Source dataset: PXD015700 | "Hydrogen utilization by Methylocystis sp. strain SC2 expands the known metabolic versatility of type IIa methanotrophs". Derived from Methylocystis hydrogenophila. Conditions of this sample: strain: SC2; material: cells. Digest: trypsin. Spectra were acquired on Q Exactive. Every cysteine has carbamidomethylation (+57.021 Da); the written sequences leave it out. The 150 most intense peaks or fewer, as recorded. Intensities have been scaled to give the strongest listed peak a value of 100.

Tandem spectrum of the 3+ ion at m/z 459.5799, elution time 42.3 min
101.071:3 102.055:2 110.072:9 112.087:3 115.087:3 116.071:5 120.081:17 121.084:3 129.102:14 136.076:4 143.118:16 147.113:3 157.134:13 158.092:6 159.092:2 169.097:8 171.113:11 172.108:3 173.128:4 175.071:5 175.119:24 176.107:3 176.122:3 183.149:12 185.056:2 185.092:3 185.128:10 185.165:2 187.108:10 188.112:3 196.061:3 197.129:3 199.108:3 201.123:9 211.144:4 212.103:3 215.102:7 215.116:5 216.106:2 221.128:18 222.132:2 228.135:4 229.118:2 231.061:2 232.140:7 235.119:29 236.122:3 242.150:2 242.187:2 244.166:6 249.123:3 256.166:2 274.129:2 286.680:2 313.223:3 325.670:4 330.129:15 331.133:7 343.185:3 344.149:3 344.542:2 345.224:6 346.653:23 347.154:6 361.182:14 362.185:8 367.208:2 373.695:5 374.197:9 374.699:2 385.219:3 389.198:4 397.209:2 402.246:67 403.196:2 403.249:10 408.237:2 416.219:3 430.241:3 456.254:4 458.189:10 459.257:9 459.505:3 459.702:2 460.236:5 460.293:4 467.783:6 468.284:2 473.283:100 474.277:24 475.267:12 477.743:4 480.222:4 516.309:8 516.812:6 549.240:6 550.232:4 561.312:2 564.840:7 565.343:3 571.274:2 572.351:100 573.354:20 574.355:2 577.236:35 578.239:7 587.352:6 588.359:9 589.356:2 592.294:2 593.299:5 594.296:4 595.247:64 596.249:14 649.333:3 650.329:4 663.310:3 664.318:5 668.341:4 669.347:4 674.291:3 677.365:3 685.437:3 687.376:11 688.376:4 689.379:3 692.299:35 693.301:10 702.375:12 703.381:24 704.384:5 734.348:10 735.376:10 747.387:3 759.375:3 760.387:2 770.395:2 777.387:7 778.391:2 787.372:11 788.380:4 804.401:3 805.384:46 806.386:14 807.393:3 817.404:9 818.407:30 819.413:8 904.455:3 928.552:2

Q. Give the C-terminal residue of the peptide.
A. R = arginine.

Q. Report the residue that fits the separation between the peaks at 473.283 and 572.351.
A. The two peaks differ by 99.068; this matches valine (V), residue mass 99.068.

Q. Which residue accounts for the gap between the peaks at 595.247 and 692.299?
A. The step is 97.052; proline (P) has residue mass 97.053 and matches it.

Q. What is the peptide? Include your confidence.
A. HPTSGDPIVAGIGR
Est. probability: 99%

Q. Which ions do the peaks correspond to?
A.
- 110.072: immonium H
- 112.087: immonium R-NH3
- 143.118: int. VA-CO
- 158.092: y1-NH3
- 171.113: int. VA
- 175.119: y1
- 176.122: y1 isotope
- 183.149: int. PI-CO
- 199.108: int. PT
- 211.144: int. PI
- 212.103: b4 2+
- 215.116: y2-NH3
- 228.135: int. VAG
- 232.140: y2
- 235.119: b2
- 236.122: b2 isotope
- 242.150: int. AGI
- 286.680: y6 2+
- 345.224: y3
- 346.653: b7 2+
- 347.154: b7 2+ isotope
- 385.219: y4-NH3
- 402.246: y4
- 403.196: b8 2+
- 403.249: y4 isotope
- 456.254: y5-NH3
- 458.189: int. PTSGD
- 473.283: y5
- 480.222: b5
- 572.351: y6
- 573.354: y6 isotope
- 574.355: y6 2nd isotope
- 577.236: b6-H2O
- 578.239: b6-H2O isotope
- 595.247: b6
- 596.249: b6 isotope
- 674.291: b7-H2O
- 685.437: y7
- 692.299: b7
- 693.301: b7 isotope
- 777.387: a8
- 778.391: a8 isotope
- 787.372: b8-H2O
- 788.380: b8-H2O isotope
- 805.384: b8
- 806.386: b8 isotope
- 807.393: b8 2nd isotope
- 904.455: b9

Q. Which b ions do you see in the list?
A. b2, b4, b5, b6, b7, b8 and b9.

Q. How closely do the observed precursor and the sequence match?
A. Against the calculated m/z of 459.5809, the error is -2.1 ppm.

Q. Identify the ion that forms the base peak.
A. Peak at m/z 473.283, assigned y5: the last 5 residues (AGIGR), charge 1+.

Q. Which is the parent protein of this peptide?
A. DNA topoisomerase 1 (topA, A0A3G8M1L3, Methylocystis rosea), residues 720 to 733.